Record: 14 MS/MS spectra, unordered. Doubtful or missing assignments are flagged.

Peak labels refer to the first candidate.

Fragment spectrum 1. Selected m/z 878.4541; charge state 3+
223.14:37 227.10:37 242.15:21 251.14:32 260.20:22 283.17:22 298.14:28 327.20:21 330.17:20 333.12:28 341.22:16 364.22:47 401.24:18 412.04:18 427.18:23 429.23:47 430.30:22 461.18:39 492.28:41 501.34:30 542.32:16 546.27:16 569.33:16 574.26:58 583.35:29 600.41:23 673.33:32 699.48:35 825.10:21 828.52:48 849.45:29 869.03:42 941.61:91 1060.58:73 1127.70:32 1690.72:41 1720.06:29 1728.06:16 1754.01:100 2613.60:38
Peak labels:
- y2 +LK, 260.20
- y4 +AV, 430.30
- y5 +A, 501.34
- y6 +V, 600.41
- y7 +V, 699.48
- y8 +E, 828.52
- y9 +L, 941.61
- y11 +SV, 1127.70
- b3 +NAM[+15.9949], 333.12
- b4 +Q, 461.18
- b5 +I, 574.26
- b6 +V, 673.33
- a5, 546.27
- VAA internal, 242.15
- PEA internal, 298.14
- QIV internal, 341.22
- PEAE internal, 427.18
- ESVL internal, 429.23
Candidates, best first: {"NAM[+15.9949]QIVGFSDPEAESVLEVVAAVLK at M+1": "firm, 99%"}
Elemental formula: C116H190N28O39S; Precursor neutral mass: 2632.340 Da (M+1 peak)

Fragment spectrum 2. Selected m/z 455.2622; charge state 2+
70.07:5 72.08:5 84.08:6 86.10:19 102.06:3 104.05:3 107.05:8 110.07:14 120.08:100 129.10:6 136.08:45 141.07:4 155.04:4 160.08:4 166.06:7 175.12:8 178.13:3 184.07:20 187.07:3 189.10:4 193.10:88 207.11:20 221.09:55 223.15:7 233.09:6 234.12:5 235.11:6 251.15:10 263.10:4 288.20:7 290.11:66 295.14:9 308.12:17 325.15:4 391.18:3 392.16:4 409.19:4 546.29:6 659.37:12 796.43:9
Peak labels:
- y1 +R, 175.12
- y2 +L, 288.20
- y4 +EE, 546.29
- y5 +I, 659.37
- y6 +H, 796.43
- b2 +LH, 251.15
- a2, 223.15
- imm. L/I, 86.10
- imm. E, 102.06
- imm. H, 110.07
Candidates, best first: {"LHIEELR": "good, 85%"}
Elemental formula: C40H68N12O12; Precursor mass error: +2.1 ppm; Precursor neutral mass: 908.510 Da

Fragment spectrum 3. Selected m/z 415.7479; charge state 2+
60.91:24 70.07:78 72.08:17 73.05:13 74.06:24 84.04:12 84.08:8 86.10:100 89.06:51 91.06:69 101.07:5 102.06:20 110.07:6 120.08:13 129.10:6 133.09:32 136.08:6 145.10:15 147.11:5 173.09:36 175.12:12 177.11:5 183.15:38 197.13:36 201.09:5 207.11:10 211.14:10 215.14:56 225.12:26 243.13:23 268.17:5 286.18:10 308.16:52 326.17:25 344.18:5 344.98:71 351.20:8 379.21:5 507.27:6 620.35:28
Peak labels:
- y1 +R, 175.12
- y3 +GF, 379.21
- y4 +Q, 507.27
- y5 +L, 620.35
- b2 +PI, 211.14
- a2, 183.15
- imm. P, 70.07
- imm. Q-NH3, 84.04
- imm. L/I, 86.10
- imm. Q, 101.07
- imm. F, 120.08
Candidates, best first: {"PILQGFR": "tentative, 45%"}
Precursor neutral mass: 829.481 Da

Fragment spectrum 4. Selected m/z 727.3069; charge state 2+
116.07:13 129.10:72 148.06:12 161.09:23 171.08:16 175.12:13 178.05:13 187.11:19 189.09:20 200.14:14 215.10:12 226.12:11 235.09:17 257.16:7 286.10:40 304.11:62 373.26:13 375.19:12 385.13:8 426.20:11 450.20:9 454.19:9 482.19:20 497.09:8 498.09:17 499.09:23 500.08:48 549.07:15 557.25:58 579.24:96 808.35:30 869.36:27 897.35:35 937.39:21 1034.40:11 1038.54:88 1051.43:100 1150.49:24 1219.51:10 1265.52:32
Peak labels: nothing assigned
Candidates, best first: unassigned
Precursor neutral mass: 1452.599 Da

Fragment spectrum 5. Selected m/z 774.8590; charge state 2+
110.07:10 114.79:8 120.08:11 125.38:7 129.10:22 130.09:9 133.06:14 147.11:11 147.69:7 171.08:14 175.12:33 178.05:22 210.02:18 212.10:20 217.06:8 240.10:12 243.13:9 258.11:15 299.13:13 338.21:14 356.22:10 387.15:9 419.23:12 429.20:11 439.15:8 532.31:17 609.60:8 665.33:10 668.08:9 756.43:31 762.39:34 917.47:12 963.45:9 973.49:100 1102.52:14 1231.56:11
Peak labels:
- y1 +R, 175.12
- y5, 665.33
- y6 +P, 762.39
- y8 +PN, 973.49
- y9 +E, 1102.52
- y10 +E, 1231.56
- b2-H2O, 171.08
- b3-H2O, 299.13
- PN internal, 212.10
- QE-H2O internal, 240.10
- QE internal, 258.11
- QEE internal, 387.15
- imm. F, 120.08
Candidates, best first: {"STQEEPNPQSFQR at M+1": "firm, 99%"}
Elemental formula: C64H98N20O25; Precursor neutral mass: 1547.703 Da (M+1 peak)

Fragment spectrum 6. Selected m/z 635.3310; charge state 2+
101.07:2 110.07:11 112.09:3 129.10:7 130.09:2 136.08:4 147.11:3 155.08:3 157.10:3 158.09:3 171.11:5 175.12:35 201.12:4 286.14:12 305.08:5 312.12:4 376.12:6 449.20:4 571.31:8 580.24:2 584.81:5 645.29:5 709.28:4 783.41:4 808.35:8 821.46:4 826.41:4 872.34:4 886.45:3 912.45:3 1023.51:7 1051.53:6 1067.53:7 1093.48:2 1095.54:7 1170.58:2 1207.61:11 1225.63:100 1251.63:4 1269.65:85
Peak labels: nothing assigned
Candidates, best first: no reliable match
Precursor neutral mass: 1268.647 Da

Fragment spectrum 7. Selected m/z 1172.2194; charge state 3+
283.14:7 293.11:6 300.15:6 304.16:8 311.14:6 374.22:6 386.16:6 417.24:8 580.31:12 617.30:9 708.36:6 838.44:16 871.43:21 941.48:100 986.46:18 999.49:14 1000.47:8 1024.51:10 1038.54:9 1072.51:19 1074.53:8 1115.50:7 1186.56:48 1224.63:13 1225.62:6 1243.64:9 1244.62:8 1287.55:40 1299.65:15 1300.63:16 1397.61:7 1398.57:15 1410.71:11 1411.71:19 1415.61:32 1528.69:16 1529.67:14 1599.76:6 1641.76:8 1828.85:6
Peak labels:
- y2 +ER, 304.16
- y3 +I, 417.24
- y4 +Y, 580.31
- y5 +Q, 708.36
- y6 +Y, 871.43
- y7 +D, 986.46
- y8 +E, 1115.50
- y10 +DG, 1287.55
- y11 +Q, 1415.61
- y12 +L, 1528.69
- y13 +L, 1641.76
- b8, 838.44
- b10 +VT, 1038.54
- b11 +W, 1224.63
- b12 +W, 1410.71
- y11-H2O, 1397.61
- y11-NH3, 1398.57
- GEL internal, 300.15
- b12 isotope, 1411.71
Candidates, best first: {"VTGEPKPEVTWWFEGELLQDGEDYQYIER at M+1": "firm, 99%"}
Elemental formula: C161H229N37O52; Precursor neutral mass: 3513.636 Da (M+1 peak)

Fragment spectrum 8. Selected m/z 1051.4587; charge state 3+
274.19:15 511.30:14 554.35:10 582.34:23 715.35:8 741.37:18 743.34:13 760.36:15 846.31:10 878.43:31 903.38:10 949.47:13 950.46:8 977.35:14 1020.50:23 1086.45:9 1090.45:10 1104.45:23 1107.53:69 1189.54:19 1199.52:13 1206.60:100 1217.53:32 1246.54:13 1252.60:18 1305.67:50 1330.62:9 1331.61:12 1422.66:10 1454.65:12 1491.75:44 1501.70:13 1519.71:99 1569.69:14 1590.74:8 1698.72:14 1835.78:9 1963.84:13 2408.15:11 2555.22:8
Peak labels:
- y2 +VR, 274.19
- y10, 1252.60
- y21^2+, 1217.53
- y23^2+ +EV, 1331.61
- b8-H2O, 977.35
- b9-H2O, 1090.45
- b13-H2O, 1454.65
- b15-H2O, 1698.72
Candidates, best first: {"MTEEEVEM[+15.9949]LVAGHEDSN[-17.0265]GC[+57.0215]INYEELVR": "speculative, 30%"}
Precursor neutral mass: 3151.354 Da

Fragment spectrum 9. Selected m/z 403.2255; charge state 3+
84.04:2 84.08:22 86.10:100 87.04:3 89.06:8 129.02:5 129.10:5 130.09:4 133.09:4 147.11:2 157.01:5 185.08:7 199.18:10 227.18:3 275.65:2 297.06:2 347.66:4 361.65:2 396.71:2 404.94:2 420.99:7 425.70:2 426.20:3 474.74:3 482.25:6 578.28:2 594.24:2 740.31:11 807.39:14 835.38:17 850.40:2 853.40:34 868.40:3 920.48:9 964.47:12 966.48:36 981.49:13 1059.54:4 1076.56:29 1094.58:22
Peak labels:
- y1 +K, 147.11
- y7, 868.40
- y8 +L, 981.49
- y9 +L, 1094.58
- b2 +IL, 227.18
- b5 +LAE[+37.9469], 578.28
- y1-H2O, 129.10
- y1-NH3, 130.09
- y7-H2O, 850.40
- y7-H2O^2+, 425.70
- y7-NH3^2+, 426.20
- y8-NH3, 964.47
- y8-H2O^2+, 482.25
- y9-H2O, 1076.56
- a2, 199.18
- imm. E-H2O, 84.04
- imm. K-NH3, 84.08
- imm. L/I, 86.10
Candidates, best first: {"ILLAELEQLK plus a calcium ion in place of two protons (+37.947 Da), site not determined": "good, 90%"}
Precursor neutral mass: 1206.655 Da

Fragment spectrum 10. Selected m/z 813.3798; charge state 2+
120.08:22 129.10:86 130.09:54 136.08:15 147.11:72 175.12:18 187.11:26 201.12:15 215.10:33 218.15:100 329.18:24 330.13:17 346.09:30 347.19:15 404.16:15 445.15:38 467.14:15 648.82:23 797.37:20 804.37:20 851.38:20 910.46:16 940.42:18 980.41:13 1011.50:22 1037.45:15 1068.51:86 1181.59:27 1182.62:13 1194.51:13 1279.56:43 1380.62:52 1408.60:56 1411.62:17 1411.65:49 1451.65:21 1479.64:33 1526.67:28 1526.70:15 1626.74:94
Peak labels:
- y1 +K, 147.11
- y2 +A, 218.15
- y3 +E, 347.19
- y7, 797.37
- y9 +TI, 1011.50
- y10 +G, 1068.51
- y11 +L, 1181.59
- y12^2+ +D, 648.82
- y13 +D, 1411.65
- y14 +D, 1526.67
- b2 +VD, 215.10
- b3 +D, 330.13
- b4 +D, 445.15
- b9, 980.41
- b10 +G, 1037.45
- b12 +LE, 1279.56
- b13 +E, 1408.60
- b14 +A, 1479.64
- y1-H2O, 129.10
- y1-NH3, 130.09
- y2-NH3, 201.12
- y3-H2O, 329.18
- a2, 187.11
- a13, 1380.62
- a14, 1451.65
- precursor-H2O^2+, 804.37
- DDD internal, 346.09
Candidates, best first: {"VDDDLGTIEGLEEAK, carrying a sodium ion in place of a proton (+21.982 Da) at an undetermined site": "good, 90%"}
Precursor neutral mass: 1624.745 Da

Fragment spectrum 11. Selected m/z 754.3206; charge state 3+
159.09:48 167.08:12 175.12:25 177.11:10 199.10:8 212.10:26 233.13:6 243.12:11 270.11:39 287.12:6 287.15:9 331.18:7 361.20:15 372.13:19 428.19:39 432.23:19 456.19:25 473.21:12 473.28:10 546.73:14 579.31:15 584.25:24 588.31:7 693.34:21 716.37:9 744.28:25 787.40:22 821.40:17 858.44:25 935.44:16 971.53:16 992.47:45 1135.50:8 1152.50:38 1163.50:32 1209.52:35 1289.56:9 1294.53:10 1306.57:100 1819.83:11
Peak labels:
- y1 +R, 175.12
- y2 +W, 361.20
- y3 +A, 432.23
- y4 +F, 579.31
- y5 +N, 693.34
- y6 +Q, 821.40
- y7 +N, 935.44
- y8 +G, 992.47
- y9 +C[+57.0215], 1152.50
- y10 +G, 1209.52
- y11 +P, 1306.57
- b3 +[+26.0157]-AGD, 270.11
- b4 +W, 456.19
- b5 +Q, 584.25
- b6 +C[+57.0215], 744.28
- y11-NH3, 1289.56
- a4, 428.19
- PN internal, 212.10
- C[+57.0215]PN internal, 372.13
- imm. W, 159.09
Candidates, best first: {"[+26.0157]-AGDWQC[+57.0215]PNPGC[+57.0215]GNQNFAWR": "good, 90%"}
Precursor mass error: +3.2 ppm; Precursor neutral mass: 2259.940 Da

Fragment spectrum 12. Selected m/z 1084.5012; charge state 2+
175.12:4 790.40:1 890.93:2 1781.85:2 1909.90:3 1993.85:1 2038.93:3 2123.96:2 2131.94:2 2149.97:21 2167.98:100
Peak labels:
- y1 +R, 175.12
- y6, 790.40
- y15, 1909.90
- y16 +E, 2038.93
- b16, 1993.85
- precursor, 2167.98
Candidates, best first: {"EEELQQTLQQEQNMLER plus a sodium ion in place of a proton (+21.982 Da), site not determined": "tentative, 40%"}
Precursor neutral mass: 2166.988 Da

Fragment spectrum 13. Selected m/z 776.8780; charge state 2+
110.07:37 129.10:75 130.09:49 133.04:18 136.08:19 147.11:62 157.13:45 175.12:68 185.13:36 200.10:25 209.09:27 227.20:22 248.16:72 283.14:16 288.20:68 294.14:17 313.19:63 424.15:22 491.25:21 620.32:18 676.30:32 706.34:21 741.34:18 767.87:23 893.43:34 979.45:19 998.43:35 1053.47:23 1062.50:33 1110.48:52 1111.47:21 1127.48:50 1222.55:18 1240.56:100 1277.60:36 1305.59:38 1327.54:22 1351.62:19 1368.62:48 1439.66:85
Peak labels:
- y1 +K, 147.11
- y2 +T, 248.16
- y4 +NE, 491.25
- y6 +LD[+21.9819], 741.34
- y8 +EQ, 998.43
- y9 +E, 1127.48
- y10 +L, 1240.56
- y11 +Q, 1368.62
- y12 +A, 1439.66
- b2 +IA, 185.13
- b3 +Q, 313.19
- b9, 1062.50
- b11 +NE, 1305.59
- y1-H2O, 129.10
- y1-NH3, 130.09
- y10-H2O, 1222.55
- y11-NH3^2+, 676.30
- a2, 157.13
- a11, 1277.60
- precursor-H2O^2+, 767.87
- AQ internal, 200.10
Candidates, best first: {"IAQLEEQLDNETK plus a sodium ion in place of a proton (+21.982 Da), site not determined": "good, 90%"}
Precursor neutral mass: 1551.741 Da

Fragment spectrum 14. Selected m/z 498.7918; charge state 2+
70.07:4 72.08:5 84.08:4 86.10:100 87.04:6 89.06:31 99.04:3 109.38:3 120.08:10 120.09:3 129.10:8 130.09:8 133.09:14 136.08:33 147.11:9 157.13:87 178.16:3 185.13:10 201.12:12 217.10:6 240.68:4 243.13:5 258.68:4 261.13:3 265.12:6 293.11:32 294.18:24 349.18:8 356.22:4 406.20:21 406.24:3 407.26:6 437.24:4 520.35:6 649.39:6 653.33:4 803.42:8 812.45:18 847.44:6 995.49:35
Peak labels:
- y1 +K, 147.11
- y2 +F, 294.18
- y3 +L, 407.26
- y4 +L, 520.35
- y5 +E, 649.39
- y6 +Y, 812.45
- b2 +AI, 185.13
- y1-H2O, 129.10
- y1-NH3, 130.09
- a2, 157.13
- EL internal, 243.13
- YE-CO internal, 265.12
- YE internal, 293.11
- ELL internal, 356.22
- IYE internal, 406.20
- imm. K-NH3, 84.08
- imm. L/I, 86.10
- imm. F, 120.08
- imm. Y, 136.08
Candidates, best first: {"AIYELLFK": "firm, 99%"}
Elemental formula: C50H77N9O12; Precursor mass error: -0.1 ppm; Precursor neutral mass: 995.569 Da

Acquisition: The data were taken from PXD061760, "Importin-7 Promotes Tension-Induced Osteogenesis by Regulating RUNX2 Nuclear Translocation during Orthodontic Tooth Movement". The sample was sourced from Rattus norvegicus. The proteins had been digested by trypsin. Instrument for these spectra: Q Exactive. Where isotope peaks gave a fragment's charge, it was converted to its singly charged m/z.